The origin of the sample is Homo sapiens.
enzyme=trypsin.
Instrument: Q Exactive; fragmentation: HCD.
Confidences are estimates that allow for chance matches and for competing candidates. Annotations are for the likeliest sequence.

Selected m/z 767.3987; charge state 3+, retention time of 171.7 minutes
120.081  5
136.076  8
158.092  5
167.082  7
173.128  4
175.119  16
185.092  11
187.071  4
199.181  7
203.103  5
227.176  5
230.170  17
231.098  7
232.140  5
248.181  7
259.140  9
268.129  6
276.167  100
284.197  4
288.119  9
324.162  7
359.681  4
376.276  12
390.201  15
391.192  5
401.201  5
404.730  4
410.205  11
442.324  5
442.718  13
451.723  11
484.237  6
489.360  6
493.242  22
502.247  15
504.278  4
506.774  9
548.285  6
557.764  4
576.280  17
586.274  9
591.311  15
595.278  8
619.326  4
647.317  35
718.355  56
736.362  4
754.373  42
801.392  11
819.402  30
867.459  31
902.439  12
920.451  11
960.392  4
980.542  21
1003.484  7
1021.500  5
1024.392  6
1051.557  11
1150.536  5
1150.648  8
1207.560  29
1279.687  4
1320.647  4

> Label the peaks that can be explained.
- 175.119: y1+
- 276.167: y2+
- 391.192: y3+
- 504.278: y4+
- 591.311: y5+
- 754.373: y6+
- 867.459: y7+
- 980.542: y8+
- 1150.648: y10+
- 1279.687: y11+
- 390.201: b1+
- 576.280: b2+
- 647.317: b3+
- 718.355: b4+
- 819.402: b5+
- 920.451: b6+
- 1021.500: b7+
- 1150.536: b8+
- 1207.560: b9+
- 1320.647: b10+
- 158.092: y1-NH3+
- 259.140: y2-NH3+
- 736.362: y6-H2O+
- 801.392: b5-H2O+
- 902.439: b6-H2O+
- 1003.484: b7-H2O+
- 548.285: a2+
- 619.326: a3+
- 185.092: int TT-H2O
- 187.071: int EG
- 199.181: int LL-CO
- 203.103: int TT
- 227.176: int LL
- 231.098: int TE
- 284.197: int GLL
- 288.119: int TEG
- 401.201: int TEGL
- 136.076: immonium Y
- 230.170: intact tag

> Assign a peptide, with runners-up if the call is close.
(+229.16)-C(+57.02)WAATTTEGLLIYSLDTR
Conf.: confident